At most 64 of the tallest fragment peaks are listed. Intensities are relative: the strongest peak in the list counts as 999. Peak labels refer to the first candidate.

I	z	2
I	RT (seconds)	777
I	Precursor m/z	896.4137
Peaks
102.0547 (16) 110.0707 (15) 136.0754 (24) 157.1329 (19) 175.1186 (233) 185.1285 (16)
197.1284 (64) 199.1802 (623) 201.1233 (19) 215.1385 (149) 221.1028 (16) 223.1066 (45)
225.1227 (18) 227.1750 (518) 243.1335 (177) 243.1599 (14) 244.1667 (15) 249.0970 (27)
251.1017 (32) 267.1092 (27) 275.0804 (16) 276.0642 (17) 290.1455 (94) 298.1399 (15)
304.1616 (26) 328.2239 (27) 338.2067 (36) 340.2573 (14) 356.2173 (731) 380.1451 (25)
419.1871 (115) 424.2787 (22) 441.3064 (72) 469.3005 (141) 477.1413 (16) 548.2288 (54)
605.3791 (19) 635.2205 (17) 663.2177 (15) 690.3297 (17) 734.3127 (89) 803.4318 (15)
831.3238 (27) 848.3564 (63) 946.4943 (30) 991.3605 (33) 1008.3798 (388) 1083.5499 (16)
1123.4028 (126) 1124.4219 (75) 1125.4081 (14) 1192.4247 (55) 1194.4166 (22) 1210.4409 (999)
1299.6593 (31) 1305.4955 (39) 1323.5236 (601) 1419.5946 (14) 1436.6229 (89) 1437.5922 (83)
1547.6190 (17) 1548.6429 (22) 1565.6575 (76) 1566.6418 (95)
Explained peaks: 102.0547 (Imm-E); 175.1186 (y1); 199.1802 (a2); 201.1233 (internal IS); 215.1385 (internal IE-CO); 225.1227 (internal IE-H2O); 227.1750 (b2); 243.1335 (internal IE); 275.0804 (internal C[+57.0215]N); 276.0642 (internal DC[+57.0215]); 290.1455 (y2); 328.2239 (a3); 338.2067 (b3-H2O); 356.2173 (b3); 419.1871 (y3); 441.3064 (a4); 469.3005 (b4); 477.1413 (internal SDC[+57.0215]N); 548.2288 (y4); 734.3127 (y5); 831.3238 (y6-NH3); 848.3564 (y6); 991.3605 (y7-NH3); 1008.3798 (y7); 1123.4028 (y8); 1192.4247 (y9-H2O); 1210.4409 (y9); 1323.5236 (y10); 1419.5946 (y11-NH3); 1565.6575 (y12)
Candidates: {"LIEIISDC[+57.0215]NWEEDR": "99%"}
Modified residues: carbamidomethylation on C8
Calculated mass: 1790.8145 Da
Precursor error: -0.9 ppm
Intensity explained: 84%

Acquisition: Protease for the digest: trypsin. The spectra were recorded on Orbitrap Fusion Lumos.